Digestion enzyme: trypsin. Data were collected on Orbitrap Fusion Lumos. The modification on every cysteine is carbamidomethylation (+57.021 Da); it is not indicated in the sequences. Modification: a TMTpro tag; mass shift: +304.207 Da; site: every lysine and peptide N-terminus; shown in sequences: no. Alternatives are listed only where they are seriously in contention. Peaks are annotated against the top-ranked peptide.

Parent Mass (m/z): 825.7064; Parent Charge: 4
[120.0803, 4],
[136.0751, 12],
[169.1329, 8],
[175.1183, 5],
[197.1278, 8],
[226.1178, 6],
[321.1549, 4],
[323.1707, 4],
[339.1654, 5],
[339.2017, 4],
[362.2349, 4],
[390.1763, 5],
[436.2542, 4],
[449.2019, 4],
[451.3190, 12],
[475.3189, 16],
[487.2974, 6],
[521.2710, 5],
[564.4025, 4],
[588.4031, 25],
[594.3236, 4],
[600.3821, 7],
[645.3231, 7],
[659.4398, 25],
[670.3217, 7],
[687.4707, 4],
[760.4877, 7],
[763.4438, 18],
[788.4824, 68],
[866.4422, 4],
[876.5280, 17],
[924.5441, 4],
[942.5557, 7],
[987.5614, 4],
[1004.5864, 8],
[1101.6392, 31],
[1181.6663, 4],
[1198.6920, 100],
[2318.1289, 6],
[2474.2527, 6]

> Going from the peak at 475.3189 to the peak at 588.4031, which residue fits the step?
Peak-to-peak difference 113.0842; matches leucine or isoleucine (L/I), residue mass 113.0841.

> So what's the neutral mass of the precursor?
3298.796 Da, which is the difference m/z − 1.00728 multiplied by 4.

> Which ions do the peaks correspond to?
  136.08 immonium Y
  169.13 PV-28 internal
  175.12 y1
  197.13 PV internal
  226.12 PQ internal
  323.17 PPQ internal
  339.17 PGPS internal
  339.20 PQL internal
  362.23 b1
  436.25 PPQL internal
  449.20 LGYD internal
  475.32 b2
  487.30 y4
  588.40 b3
  600.38 y5
  645.32 PVLGYD internal
  659.44 b4
  760.49 a5
  763.44 y6
  788.48 b5
  876.53 y7
  924.54 b7-18
  942.56 b7
  987.56 y8-17
  1004.59 y8
  1101.64 y9
  1181.67 y10-17
  1198.69 y10

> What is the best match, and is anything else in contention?
1) GLLAEPGPSSLMPVLGYDPPQLYLAQLR [firm]

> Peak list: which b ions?
b1, b2, b3, b4, b5 and b7.

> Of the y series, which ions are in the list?
y1, y4, y5, y6, y7, y8, y9 and y10.